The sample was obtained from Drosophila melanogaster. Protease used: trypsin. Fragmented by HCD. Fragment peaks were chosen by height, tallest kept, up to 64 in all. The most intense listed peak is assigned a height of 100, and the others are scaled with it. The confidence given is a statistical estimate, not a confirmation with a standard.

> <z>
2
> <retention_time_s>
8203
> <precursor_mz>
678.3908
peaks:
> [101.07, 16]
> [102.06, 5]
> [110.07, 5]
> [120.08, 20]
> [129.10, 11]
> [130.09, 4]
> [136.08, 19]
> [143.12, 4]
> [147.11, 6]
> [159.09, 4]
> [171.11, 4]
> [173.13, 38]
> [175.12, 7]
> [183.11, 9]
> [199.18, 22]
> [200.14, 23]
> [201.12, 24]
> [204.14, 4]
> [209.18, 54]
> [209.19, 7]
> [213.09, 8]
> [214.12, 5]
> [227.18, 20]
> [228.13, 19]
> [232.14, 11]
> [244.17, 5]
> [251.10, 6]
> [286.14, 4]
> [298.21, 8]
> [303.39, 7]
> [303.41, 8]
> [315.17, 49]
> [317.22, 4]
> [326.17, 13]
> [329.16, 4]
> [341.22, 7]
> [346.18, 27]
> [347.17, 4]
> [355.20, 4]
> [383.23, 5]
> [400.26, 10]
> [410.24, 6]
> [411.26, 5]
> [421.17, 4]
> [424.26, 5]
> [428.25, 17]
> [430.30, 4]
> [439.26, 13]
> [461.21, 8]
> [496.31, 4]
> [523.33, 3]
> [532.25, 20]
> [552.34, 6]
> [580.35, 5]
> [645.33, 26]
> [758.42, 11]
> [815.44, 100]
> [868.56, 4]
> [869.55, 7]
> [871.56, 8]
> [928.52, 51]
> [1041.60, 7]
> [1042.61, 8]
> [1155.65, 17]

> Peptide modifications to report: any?
None.

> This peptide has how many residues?
Length: 13 residues.

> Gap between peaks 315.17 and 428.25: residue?
With a residue mass of 113.08, leucine or isoleucine (L/I) matches the gap of 113.08.

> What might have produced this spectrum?
TVNLLGLLADNGR
Confidence: 99%
Other candidates: none close

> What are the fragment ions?
internal-LG-CO 143.12
internal-LG 171.11
a(2) 173.13
y(1) 175.12
b(2)-H2O 183.11
internal-LL-CO 199.18
internal-NL-CO 200.14
b(2) 201.12
internal-VN 214.12
internal-LL 227.18
internal-NL 228.13
y(2) 232.14
internal-LLA 298.21
b(3) 315.17
y(3)-NH3 329.16
internal-NLL 341.22
y(3) 346.18
a(4) 400.26
b(4)-H2O 410.24
b(4) 428.25
y(4) 461.21
b(5)-H2O 523.33
y(5) 532.25
b(6)-H2O 580.35
y(6) 645.33
y(7) 758.42
y(8) 815.44
y(9) 928.52
y(10) 1041.60
y(10) isotope 1042.61
y(11) 1155.65

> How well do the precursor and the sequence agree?
The calculated m/z equals 678.3857; accordingly, the error equals +7.5 ppm.

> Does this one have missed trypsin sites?
Count: 0.

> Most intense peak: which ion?
For m/z 815.44, the assignment is y(8): the last 8 residues (GLLADNGR), charge 1+.

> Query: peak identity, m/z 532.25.
The annotation at m/z 532.25 is y(5), which stands for the last 5 residues (ADNGR), charge 1+.